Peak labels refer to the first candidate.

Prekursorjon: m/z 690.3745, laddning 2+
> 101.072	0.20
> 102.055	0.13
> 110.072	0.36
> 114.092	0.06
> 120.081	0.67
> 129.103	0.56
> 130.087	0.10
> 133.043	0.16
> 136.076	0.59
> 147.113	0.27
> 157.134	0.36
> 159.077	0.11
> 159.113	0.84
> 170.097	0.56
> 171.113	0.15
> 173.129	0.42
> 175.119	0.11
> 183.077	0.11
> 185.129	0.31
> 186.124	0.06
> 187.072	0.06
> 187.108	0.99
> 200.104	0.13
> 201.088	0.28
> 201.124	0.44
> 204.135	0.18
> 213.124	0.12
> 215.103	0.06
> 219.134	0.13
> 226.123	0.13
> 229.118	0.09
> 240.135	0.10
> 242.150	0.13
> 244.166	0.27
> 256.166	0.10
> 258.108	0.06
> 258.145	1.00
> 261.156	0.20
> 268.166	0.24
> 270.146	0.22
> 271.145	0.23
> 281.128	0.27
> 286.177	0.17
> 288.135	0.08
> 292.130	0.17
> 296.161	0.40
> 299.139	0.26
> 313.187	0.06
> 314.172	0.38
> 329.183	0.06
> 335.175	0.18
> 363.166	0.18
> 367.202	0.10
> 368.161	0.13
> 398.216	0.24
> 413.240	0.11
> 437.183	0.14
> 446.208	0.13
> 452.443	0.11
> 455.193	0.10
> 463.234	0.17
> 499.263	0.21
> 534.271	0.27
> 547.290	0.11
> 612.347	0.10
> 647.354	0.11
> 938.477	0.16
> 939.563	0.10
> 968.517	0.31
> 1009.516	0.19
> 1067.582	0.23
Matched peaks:
ion	m/z
y1	147.113
y2	204.135
y3	335.175
y4	463.234
y5	534.271
y6	647.354
y9	938.477
y10	1009.516
b2	187.108
b3	258.145
y1-H2O	129.103
y1-NH3	130.087
y2-H2O	186.124
y4-NH3	446.208
b3-H2O	240.135
a2	159.113
int IAG	242.150
int AIA	256.166
int AGY	292.130
int LAQ	313.187
int AGYA	363.166
imm. Q	101.072
imm. Y	136.076
Shortlist: {"SVAIAGYALAQMGK": 0.99}
Modified residues: none
Calculated monoisotopic mass: 1378.7279 Da
Mass error: +4.8 ppm
Bonds covered: 10 of 13
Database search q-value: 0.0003
From protein: Complement C3 (C3, A0A9L0RG95)
Protein positions: 1261-1274
Organism: Equus caballus
Stretches of unproven order: S1-V2, G6-A8

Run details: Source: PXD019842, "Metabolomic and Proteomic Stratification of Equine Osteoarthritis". Organism: Equus caballus. Recorded for this sample: material: synovial fluid; extract: ProteoMiner depleted. The peptides result from digestion with trypsin. Source instrument: Q Exactive.